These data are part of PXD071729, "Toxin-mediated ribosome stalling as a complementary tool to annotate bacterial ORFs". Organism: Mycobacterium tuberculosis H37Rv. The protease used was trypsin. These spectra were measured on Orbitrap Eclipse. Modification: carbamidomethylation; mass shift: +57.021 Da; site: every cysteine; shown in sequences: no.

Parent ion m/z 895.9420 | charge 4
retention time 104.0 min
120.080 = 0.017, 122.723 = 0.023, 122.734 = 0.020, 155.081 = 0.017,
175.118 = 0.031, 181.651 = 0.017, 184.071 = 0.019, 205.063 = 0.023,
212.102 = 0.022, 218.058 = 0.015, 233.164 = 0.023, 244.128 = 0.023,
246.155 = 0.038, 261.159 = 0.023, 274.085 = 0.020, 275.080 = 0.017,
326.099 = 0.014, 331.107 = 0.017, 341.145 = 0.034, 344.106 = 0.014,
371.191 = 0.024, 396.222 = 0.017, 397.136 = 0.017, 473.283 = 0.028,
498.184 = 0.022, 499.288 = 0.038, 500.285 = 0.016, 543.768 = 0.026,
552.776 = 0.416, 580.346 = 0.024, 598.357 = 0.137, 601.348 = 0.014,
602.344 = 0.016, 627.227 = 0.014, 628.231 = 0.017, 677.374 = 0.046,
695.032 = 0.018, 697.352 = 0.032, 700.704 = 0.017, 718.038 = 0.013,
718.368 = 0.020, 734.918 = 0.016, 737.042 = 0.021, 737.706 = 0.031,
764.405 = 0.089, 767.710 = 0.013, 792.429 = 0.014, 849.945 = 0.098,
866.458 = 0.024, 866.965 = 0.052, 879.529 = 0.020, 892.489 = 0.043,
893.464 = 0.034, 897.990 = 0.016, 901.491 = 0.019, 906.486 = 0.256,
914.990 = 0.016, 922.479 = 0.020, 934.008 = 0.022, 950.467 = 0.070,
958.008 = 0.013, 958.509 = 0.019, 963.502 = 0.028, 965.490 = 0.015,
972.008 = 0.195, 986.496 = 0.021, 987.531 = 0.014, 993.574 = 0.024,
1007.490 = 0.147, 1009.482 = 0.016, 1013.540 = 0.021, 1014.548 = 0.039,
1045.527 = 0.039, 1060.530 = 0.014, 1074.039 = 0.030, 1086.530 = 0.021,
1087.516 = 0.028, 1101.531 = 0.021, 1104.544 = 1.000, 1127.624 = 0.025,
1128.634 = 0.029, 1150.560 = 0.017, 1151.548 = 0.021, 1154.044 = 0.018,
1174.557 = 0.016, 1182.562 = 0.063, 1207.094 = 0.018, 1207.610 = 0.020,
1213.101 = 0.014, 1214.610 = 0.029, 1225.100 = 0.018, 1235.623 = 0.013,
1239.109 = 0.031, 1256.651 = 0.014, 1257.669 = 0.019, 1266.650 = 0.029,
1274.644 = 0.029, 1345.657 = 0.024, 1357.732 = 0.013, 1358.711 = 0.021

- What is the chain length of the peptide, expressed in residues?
  A total of 34 residues.

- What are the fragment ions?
  175.12 → y1+
246.16 → y2+
473.28 → y4+
677.37 → y6+
764.41 → y7+
950.47 → y9+
1007.49 → y10+
1104.54 → y11+
552.78 → y11++
1274.64 → y13+
371.19 → b4+
499.29 → b5+
598.36 → b6+
879.53 → b9+
993.57 → b10+
734.92 → b14++
792.43 → b15++
849.95 → b16++
906.49 → b17++
972.01 → b18++
1045.53 → b19++
697.35 → b19+++
1074.04 → b20++
1154.04 → b21++
1182.56 → b22++
1239.11 → b23++
1086.53 → y11-H2O+
1087.52 → y11-NH3+
543.77 → y11-H2O++
580.35 → b6-H2O+
963.50 → b18-NH3++
155.08 → internal PG
205.06 → internal M(+15.99)G
212.10 → internal NP
218.06 → internal GC
244.13 → internal DK
275.08 → internal GCG
341.15 → internal PGGE
396.22 → internal PALN
120.08 → F immonium

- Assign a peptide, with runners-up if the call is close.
  AALDKVPALNPHQIDDLMM(+15.99)GCGLPGGESGFNIAR (probable, 95%)

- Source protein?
  Probable beta-ketoacyl CoA thiolase FadA3 (fadA3, O53422), residues 37 to 70.

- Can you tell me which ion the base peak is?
  The annotation at m/z 1104.544 is y11+, which stands for the last 11 residues (PGGESGFNIAR), charge 1+.

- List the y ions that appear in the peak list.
  y1, y2, y4, y6, y7, y9, y10, y11 and y13.

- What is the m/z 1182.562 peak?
  m/z 1182.562 corresponds to b22++, i.e. the first 22 residues (AALDKVPALNPHQIDDLMMGCG), charge 2+.